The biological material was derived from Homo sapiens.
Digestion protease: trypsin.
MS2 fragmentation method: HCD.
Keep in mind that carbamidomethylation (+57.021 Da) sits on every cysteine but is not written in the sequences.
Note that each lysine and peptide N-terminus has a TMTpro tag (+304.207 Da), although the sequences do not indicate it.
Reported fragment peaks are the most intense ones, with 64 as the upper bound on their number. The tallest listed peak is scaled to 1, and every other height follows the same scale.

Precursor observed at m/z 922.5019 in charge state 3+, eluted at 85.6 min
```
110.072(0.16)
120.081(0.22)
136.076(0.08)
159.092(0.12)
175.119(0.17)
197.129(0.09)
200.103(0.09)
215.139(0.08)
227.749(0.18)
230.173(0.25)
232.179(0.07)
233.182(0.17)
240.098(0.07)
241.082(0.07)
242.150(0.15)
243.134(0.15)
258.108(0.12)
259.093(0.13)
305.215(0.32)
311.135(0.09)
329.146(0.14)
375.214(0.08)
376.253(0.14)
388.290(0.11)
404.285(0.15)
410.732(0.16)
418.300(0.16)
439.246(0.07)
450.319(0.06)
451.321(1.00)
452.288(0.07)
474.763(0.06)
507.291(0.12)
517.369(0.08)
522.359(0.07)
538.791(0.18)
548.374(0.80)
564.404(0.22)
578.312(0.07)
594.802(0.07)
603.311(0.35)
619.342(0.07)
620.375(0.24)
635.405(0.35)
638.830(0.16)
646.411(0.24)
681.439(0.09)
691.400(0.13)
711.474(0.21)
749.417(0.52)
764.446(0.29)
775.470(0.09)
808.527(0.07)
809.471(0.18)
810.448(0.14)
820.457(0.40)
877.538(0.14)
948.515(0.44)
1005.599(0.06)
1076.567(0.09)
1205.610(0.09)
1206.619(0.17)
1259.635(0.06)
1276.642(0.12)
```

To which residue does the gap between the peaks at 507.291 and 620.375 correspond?
Gap 113.084: leucine or isoleucine (L/I), residue mass 113.084.

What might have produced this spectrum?
AMLEAQQEALEELQLESPK
Probability correct: 99%

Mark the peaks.
200.103 is int. AQ, 215.139 is int. LE-CO, 240.098 is int. QE-H2O, 241.082 is int. EE-H2O, 242.150 is int. LQ, 243.134 is int. LE, 258.108 is int. QE, 259.093 is int. EE, 305.215 is tag ion, 311.135 is int. EAQ-H2O, 329.146 is int. EAQ, 376.253 is b1, 451.321 is y1, 507.291 is b2, 548.374 is y2, 620.375 is b3, 635.405 is y3, 749.417 is b4, 764.446 is y4, 820.457 is b5, 877.538 is y5, 948.515 is b6, 1005.599 is y6, 1076.567 is b7, 1205.610 is b8, 1259.635 is b9-NH3, 1276.642 is b9